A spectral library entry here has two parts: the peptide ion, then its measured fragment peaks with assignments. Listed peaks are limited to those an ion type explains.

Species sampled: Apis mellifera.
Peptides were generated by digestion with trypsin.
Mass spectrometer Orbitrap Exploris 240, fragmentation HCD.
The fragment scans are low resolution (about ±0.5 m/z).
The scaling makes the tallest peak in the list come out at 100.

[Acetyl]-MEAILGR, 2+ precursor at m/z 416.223
104.14 69 imm M
146.17 72 a(1)+
158.20 27 y(1)-NH3+
174.20 63 b(1)+
175.22 70 y(1)+
232.19 72 y(2)+
303.18 62 b(2)+
345.28 100 y(3)+
357.20 23 b(3)-NH3+
458.31 63 y(4)+
529.39 68 y(5)+
530.37 23 y(5)+ isotope
658.48 53 y(6)+
659.42 21 y(6)+ isotope
Assignment confidence: very strong

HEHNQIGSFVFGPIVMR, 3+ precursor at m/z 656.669
175.18 35 y(1)+
323.81 51 b(5)++
380.22 15 b(6)++
387.21 16 y(3)-H2O+ or b(3)-NH3+
405.33 29 y(3)+
408.73 16 b(7)++
443.21 40 b(8)-H2O++
518.22 39 b(4)+
615.39 55 y(5)+
646.29 28 b(5)+
672.44 87 y(6)+
673.41 30 y(6)+ isotope
759.33 16 b(6)+
819.52 100 y(7)+
820.48 56 y(7)+ isotope
885.50 29 b(8)-H2O+
903.46 19 b(8)+
918.57 23 y(8)+
1209.72 20 y(11)+
1210.80 18 y(11)+ isotope
Assignment confidence: very strong

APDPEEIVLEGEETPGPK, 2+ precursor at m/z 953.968
141.12 12 a(2)+
169.14 14 b(2)+
227.17 24 y(2)-NH3+
244.26 23 y(2)+
267.21 7 b(3)-NH3+
284.14 15 b(3)+
301.26 11 y(3)+
398.31 100 y(4)+
399.29 16 y(4)+ isotope
481.27 8 y(5)-H2O+
499.26 17 y(5)+
639.31 15 b(6)+
752.41 10 b(7)+
814.54 21 y(8)+
943.58 29 y(9)+
944.54 7 y(9)+ isotope
1056.63 33 y(10)+
1057.64 17 y(10)+ isotope
1155.65 23 y(11)+
1156.65 15 y(11)+ isotope
1268.80 12 y(12)+
1397.85 8 y(13)+
1624.02 9 y(15)+
Assignment confidence: very strong

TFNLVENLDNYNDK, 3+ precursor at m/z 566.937
136.11 38 imm Y
147.19 22 y(1)+
221.20 100 a(2)+
244.18 16 y(2)-H2O+
249.17 50 b(2)+
262.20 52 y(2)+
327.23 20 y(5)++
363.28 87 b(3)+
364.21 18 b(3)+ isotope
376.27 57 y(3)+
448.29 24 a(4)+
476.29 47 b(4)+
477.21 16 b(4)+ isotope
539.36 35 y(4)+
540.29 17 y(4)+ isotope
636.33 16 y(5)-NH3+
653.34 44 y(5)+
654.34 16 y(5)+ isotope
768.41 68 y(6)+
769.33 24 y(6)+ isotope
Assignment confidence: very strong

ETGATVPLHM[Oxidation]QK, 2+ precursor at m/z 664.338
129.17 40 y(1)-H2O+
147.15 36 y(1)+
203.08 23 a(2)+
231.21 19 b(2)+
258.18 22 y(2)-NH3+
270.22 26 b(3)-H2O+
288.08 21 b(3)+
341.22 21 b(4)-H2O+
359.14 29 b(4)+
422.25 31 y(3)+
442.24 38 b(5)-H2O+
559.36 42 y(4)+ or b(6)+
769.48 100 y(6)+
770.36 54 y(6)+ isotope
Assignment confidence: very strong

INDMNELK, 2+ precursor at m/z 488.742
147.23 100 y(1)+
200.22 33 a(2)+
211.17 37 b(2)-NH3+
228.18 53 b(2)+
260.24 89 y(2)+
326.18 37 b(3)-NH3+
343.16 40 b(3)+
375.22 48 y(6)++
503.40 45 y(4)+
Assignment confidence: very strong